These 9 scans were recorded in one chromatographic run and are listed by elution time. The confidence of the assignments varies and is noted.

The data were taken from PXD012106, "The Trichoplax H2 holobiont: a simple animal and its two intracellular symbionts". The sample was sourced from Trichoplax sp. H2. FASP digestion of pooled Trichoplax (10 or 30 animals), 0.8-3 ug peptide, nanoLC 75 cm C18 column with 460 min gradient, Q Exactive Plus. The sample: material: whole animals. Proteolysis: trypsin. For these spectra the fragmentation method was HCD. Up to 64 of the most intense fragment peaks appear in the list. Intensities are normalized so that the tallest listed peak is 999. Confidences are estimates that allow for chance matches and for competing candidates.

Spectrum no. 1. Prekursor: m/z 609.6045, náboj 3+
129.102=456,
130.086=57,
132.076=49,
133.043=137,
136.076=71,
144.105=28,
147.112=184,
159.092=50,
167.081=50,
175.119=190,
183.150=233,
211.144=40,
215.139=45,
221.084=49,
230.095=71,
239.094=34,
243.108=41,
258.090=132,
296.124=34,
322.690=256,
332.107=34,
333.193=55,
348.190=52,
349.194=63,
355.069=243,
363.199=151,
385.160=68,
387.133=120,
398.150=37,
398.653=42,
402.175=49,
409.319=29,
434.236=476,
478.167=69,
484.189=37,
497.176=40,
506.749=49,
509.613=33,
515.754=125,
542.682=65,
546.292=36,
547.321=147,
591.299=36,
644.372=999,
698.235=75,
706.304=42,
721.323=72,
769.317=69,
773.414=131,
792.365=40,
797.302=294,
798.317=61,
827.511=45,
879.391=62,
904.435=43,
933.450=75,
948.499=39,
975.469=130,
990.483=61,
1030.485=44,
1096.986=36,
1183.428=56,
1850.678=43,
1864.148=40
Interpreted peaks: 175.119 [y1 +R], 363.199 [y3 +TS], 434.236 [y4 +A], 547.321 [y5 +L], 644.372 [y6 +P], 322.690 [y6(2+)], 773.414 [y7 +E], 933.450 [y8 +C(cam)], 1030.485 [y9 +P], 515.754 [y9(2+)], 698.235 [b5], 797.302 [b6 +V], 1183.428 [b9 +PC(cam)E], 506.749 [y9-H2O(2+)], 183.150 [internal PL-CO], 211.144 [internal PL], 230.095 [internal PC(cam)-CO], 258.090 [internal PC(cam)], 387.133 [internal PC(cam)E], 484.189 [internal PC(cam)EP], 133.043 [immonium C(cam)]
Putative peptide: C(pyrocam)KEHC(cam)VPC(cam)EPLATSR
Reliability: more likely than not
Neutral mass: 1825.792 Da

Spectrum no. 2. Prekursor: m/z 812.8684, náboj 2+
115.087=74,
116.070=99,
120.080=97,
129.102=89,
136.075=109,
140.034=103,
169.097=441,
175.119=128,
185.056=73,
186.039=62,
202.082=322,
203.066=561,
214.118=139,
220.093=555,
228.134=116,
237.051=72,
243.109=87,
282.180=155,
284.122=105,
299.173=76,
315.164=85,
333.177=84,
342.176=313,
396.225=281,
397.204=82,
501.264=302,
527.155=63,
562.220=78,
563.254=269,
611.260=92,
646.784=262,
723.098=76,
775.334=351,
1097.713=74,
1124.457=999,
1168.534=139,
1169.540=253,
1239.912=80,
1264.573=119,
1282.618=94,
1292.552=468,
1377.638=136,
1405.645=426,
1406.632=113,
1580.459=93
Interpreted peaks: 220.093 [y2 +NS], 333.177 [y3 +I], 501.264 [y5 +PA], 563.254 [b4], 775.334 [b6 +PD], 1124.457 [b9 +SFD], 611.260 [b10(2+) +P], 1292.552 [b11 +A], 646.784 [b11(2+)], 1405.645 [b12 +I], 202.082 [y2-H2O], 203.066 [y2-NH3], 315.164 [y3-H2O], 1377.638 [a12], 169.097 [internal PA], 228.134 [internal IN], 282.180 [internal PAI], 284.122 [internal DPA], 299.173 [internal AIN], 396.225 [internal PAIN], 397.204 [internal DPAI], 120.080 [immonium F], 136.075 [immonium Y]
Putative peptide: YRNEPDSFDPAINS
Reliability: highly likely
Bonds covered: 6 of 13; From protein: MAGUK p55 subfamily member 2 (TRIADDRAFT_63748, B3RRY4); Protein positions: 133-146; Neutral mass: 1623.722 Da

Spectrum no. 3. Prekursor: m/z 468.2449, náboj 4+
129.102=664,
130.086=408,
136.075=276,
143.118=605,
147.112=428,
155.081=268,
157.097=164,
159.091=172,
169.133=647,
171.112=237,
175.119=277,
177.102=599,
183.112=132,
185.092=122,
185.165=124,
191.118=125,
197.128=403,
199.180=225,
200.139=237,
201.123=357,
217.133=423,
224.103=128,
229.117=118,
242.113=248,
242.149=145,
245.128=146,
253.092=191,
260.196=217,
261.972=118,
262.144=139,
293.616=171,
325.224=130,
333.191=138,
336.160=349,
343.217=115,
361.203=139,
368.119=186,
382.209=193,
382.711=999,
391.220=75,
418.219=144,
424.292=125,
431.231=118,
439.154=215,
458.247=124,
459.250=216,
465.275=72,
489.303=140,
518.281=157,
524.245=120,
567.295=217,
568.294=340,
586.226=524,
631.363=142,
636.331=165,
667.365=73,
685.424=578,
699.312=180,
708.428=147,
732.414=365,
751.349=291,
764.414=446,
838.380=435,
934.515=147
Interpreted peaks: 147.112 [y1 +K], 262.144 [y2 +D], 361.203 [y3 +V], 489.303 [y4 +K], 685.424 [y6 +PV], 343.217 [y6(2+)], 465.275 [y8(2+) +PF], 586.226 [b5], 293.616 [b5(2+)], 699.312 [b6 +I], 129.102 [y1-H2O], 130.086 [y1-NH3], 191.118 [a2]
Putative peptide: FADHDIPGSPFPVKVDK picked at isotope +1
Reliability: almost certain
Bonds covered: 8 of 16; From protein: Calponin-homology (CH) domain-containing protein (TRIADDRAFT_62084, B3SCS9); Protein positions: 2919-2935; Neutral mass: 1868.950 Da (M+1 peak)

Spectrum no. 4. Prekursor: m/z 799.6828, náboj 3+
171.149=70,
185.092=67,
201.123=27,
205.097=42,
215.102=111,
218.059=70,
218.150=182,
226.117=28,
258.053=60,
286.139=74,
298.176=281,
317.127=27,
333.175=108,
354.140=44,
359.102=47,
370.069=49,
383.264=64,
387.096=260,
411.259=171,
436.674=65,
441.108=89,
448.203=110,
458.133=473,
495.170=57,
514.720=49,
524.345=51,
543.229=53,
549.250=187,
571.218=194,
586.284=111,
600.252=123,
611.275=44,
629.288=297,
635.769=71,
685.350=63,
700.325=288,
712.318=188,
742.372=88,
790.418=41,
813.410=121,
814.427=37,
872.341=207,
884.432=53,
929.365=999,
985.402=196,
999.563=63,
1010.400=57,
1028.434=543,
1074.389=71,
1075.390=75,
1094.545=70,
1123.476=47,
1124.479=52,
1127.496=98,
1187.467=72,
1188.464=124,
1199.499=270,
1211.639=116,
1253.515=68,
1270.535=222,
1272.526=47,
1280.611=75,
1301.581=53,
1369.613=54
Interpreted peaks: 218.150 [y2 +AK], 333.175 [y3 +D], 448.203 [y4 +D], 549.250 [y5 +T], 712.318 [y6 +Y], 872.341 [y7 +C(cam)], 436.674 [y7(2+)], 929.365 [y8 +G], 1028.434 [y9 +V], 514.720 [y9(2+)], 1127.496 [y10 +V], 258.053 [b2 +C(pyrocam)N], 387.096 [b3 +E], 458.133 [b4 +A], 571.218 [b5 +I], 985.402 [b9], 1199.499 [b11 +VD], 600.252 [b11(2+)], 1270.535 [b12 +A], 635.769 [b12(2+)], 1369.613 [b13 +V], 201.123 [y2-NH3], 370.069 [b3-NH3], 441.108 [b4-NH3], 1253.515 [b12-NH3], 359.102 [a3], 215.102 [internal DV], 218.059 [internal GC(cam)], 286.139 [internal VDA], 317.127 [internal VGC(cam)], 495.170 [internal YTDD]
Putative peptide: C(pyrocam)NEAINKGDVDAVVGC(cam)YTDDAK
Reliability: more likely than not
Neutral mass: 2396.027 Da

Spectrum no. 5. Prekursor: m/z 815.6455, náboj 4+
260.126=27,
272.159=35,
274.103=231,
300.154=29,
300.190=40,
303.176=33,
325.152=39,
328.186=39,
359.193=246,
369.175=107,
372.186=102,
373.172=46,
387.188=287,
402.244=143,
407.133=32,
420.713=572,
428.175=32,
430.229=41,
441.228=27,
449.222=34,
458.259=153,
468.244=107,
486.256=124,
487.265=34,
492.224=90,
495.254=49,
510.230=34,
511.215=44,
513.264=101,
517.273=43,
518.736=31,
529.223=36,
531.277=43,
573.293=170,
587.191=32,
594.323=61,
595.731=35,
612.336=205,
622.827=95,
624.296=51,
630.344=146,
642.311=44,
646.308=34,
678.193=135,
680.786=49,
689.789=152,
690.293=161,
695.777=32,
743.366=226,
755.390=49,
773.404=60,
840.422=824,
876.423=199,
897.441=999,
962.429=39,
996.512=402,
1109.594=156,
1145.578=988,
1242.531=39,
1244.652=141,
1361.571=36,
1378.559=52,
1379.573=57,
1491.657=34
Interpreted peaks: 303.176 [y2 +QR], 402.244 [y3 +V], 517.273 [y4 +D], 646.308 [y5 +E], 743.366 [y6 +P], 372.186 [y6(2+)], 840.422 [y7 +P], 420.713 [y7(2+)], 897.441 [y8 +G], 449.222 [y8(2+)], 996.512 [y9 +V], 1109.594 [y10 +I], 272.159 [b3 +VAT], 430.229 [b5 +GT], 531.277 [b6 +T], 630.344 [b7 +V], 962.429 [b10 +C(cam)N(deam)G], 1378.559 [b14], 1491.657 [b15 +I], 513.264 [b6-H2O], 612.336 [b7-H2O], 260.126 [internal TGT], 274.103 [internal DTG], 300.154 [internal IAD], 359.193 [internal GTTV], 1379.573 [b14 M+1]
Putative peptide: VATGTTVC(cam)N(deam)GGC(cam)QAIADTGTTLIVGPPEDVQR
Reliability: highly likely
Bonds covered: 16 of 31; From protein: Peptidase A1 domain-containing protein (TRIADDRAFT_36922, B3RK44); Protein positions: 255-286; Neutral mass: 3258.553 Da

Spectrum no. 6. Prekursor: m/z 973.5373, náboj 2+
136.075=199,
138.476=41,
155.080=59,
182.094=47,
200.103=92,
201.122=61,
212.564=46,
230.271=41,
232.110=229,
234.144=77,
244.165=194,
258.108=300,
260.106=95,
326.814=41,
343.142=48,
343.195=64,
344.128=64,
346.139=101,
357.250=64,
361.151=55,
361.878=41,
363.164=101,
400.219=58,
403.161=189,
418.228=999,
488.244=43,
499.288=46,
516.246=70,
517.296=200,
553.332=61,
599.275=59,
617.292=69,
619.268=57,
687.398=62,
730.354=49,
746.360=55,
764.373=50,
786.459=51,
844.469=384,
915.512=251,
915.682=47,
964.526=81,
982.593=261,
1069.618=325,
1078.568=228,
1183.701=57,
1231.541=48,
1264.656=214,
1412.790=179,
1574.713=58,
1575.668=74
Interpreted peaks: 234.144 [y2 +SK], 418.228 [y4 +PS], 517.296 [y5 +V], 687.398 [y7 +AV], 786.459 [y8 +V], 982.593 [y10 +PV], 1069.618 [y11 +S], 1412.790 [y14 +TEL], 200.103 [b2 +QA], 363.164 [b3 +Y], 400.219 [y4-H2O], 499.288 [y5-H2O], 182.094 [b2-H2O], 346.139 [b3-NH3], 403.161 [b4-NH3], 516.246 [b5-NH3], 617.292 [b6-NH3], 964.526 [parent-NH3(2+)], 201.122 [internal LS], 136.075 [immonium Y]
Putative peptide: QAYGLTELSPVVAVVPSSK picked at isotope +1
Reliability: almost certain
Bonds covered: 10 of 18; From protein: Luciferin 4-monooxygenase (TRIADDRAFT_1761, B3RXG5); Protein positions: 311-329; Neutral mass: 1945.060 Da (M+1 peak)

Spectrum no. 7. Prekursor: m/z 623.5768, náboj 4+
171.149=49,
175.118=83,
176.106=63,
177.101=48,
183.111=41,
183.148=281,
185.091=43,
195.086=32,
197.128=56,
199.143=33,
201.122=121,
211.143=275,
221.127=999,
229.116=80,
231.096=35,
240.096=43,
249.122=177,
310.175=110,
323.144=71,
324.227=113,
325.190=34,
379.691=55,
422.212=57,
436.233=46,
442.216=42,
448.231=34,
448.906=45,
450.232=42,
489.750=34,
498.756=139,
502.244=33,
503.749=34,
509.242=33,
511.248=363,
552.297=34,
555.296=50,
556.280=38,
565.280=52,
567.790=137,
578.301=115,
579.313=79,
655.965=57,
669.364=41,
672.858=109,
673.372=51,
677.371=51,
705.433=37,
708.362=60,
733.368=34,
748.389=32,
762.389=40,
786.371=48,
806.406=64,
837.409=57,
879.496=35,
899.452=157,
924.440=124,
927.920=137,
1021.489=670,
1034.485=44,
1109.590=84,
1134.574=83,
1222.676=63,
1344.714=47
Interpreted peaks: 175.118 [y1 +R], 708.362 [y5], 837.409 [y6 +E], 924.440 [y7 +S], 1021.489 [y8 +P], 511.248 [y8(2+)], 1134.574 [y9 +L], 567.790 [y9(2+)], 1344.714 [y11 +PI], 672.858 [y11(2+)], 448.906 [y11(3+)], 748.389 [y19(3+)], 249.122 [b2 +TF], 1034.485 [b9], 502.244 [y8-H2O(2+)], 565.280 [b10-H2O(2+)], 221.127 [a2], 183.148 [internal LP-CO], 185.091 [internal PS], 211.143 [internal LP], 231.096 [internal TE], 324.227 [internal ILP]
Putative peptide: TFTEN(deam)GRNILPILPSEEFKER
Reliability: more likely than not
Other contenders: TFTENGRN(deam)ILPILPSEEFKER (less likely)
The site of the modification is ambiguous.
From protein: Glutamate dehydrogenase (TRIADDRAFT_36699, B3SB32); Protein positions: 428-448; Neutral mass: 2490.278 Da

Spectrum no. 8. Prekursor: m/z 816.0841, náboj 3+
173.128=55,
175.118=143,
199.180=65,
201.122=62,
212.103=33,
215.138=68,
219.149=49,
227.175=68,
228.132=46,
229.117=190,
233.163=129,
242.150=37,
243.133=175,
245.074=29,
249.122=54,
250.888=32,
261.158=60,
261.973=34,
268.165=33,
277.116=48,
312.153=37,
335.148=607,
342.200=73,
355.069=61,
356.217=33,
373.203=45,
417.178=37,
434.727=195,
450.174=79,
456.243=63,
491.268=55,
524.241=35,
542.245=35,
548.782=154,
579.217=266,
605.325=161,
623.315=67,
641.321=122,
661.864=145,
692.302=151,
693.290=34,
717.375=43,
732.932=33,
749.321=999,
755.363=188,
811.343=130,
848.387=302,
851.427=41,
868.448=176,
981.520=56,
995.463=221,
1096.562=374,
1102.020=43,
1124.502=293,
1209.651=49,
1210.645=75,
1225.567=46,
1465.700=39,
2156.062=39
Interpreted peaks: 175.118 [y1 +R], 335.148 [y2 +C(cam)], 450.174 [y3 +D], 579.217 [y4 +E], 692.302 [y5 +I], 749.321 [y6 +G], 848.387 [y7 +V], 995.463 [y8 +F], 1124.502 [y9 +E], 1465.700 [y12 +DLI], 212.103 [b2 +NP], 641.321 [b6], 755.363 [b7 +N], 868.448 [b8 +I], 981.520 [b9 +L], 1096.562 [b10 +D], 1209.651 [b11 +L], 524.241 [b5-H2O], 623.315 [b6-H2O], 851.427 [b8-NH3], 173.128 [internal TV-CO], 199.180 [internal IL-CO], 201.122 [internal TV], 215.138 [internal IE-CO], 227.175 [internal IL], 228.132 [internal NI], 229.117 [internal LD], 243.133 [internal IE], 245.074 [internal ED], 249.122 [internal EF-CO], 277.116 [internal EF], 342.200 [internal ILD], 356.217 [internal LIE], 456.243 [internal NILD]
Putative peptide: NPQTTVNILDLIEFVGIEDC(cam)R
Reliability: more likely than not
Other contenders: PNQTTVNILDLIEFVGIEDC(cam)R (less likely)
These differ by one swap of neighbours.
Neutral mass: 2445.230 Da

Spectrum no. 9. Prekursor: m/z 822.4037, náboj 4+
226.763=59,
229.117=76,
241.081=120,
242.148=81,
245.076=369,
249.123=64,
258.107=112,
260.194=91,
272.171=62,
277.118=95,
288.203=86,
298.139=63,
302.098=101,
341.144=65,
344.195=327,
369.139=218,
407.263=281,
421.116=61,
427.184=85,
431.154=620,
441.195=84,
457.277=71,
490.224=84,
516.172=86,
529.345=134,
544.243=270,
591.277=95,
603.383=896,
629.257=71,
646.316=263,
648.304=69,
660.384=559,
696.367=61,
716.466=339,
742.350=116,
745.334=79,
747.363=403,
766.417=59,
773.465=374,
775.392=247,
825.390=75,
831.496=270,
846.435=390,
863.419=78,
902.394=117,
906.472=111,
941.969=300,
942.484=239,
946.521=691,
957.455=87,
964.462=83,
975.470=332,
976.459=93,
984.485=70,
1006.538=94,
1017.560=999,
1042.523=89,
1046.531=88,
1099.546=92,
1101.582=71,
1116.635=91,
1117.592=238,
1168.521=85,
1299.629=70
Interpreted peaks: 260.194 [y2 +IK], 407.263 [y3 +F], 603.383 [y5 +PV], 716.466 [y6 +L], 831.496 [y7 +D], 946.521 [y8 +D], 1017.560 [y9 +A], 1116.635 [y10 +V], 245.076 [b2 +DE], 431.154 [b3 +W], 544.243 [b4 +L], 902.394 [b7 +QET], 229.117 [internal VE], 242.148 [internal LQ], 249.123 [internal FE-CO], 258.107 [internal QE], 277.118 [internal FE], 302.098 [internal ADD], 344.195 [internal PVF], 441.195 [internal DDLP], 457.277 [internal LPVF]
Putative peptide: DEWLQETVDVEKYFEEQVADDLPVFIK picked at isotope +2
Reliability: highly likely
Bonds covered: 12 of 26; From protein: phosphoenolpyruvate carboxykinase (GTP) (TRIADDRAFT_49773, B3RIR2); Protein positions: 569-595; Neutral mass: 3285.586 Da (M+2 peak)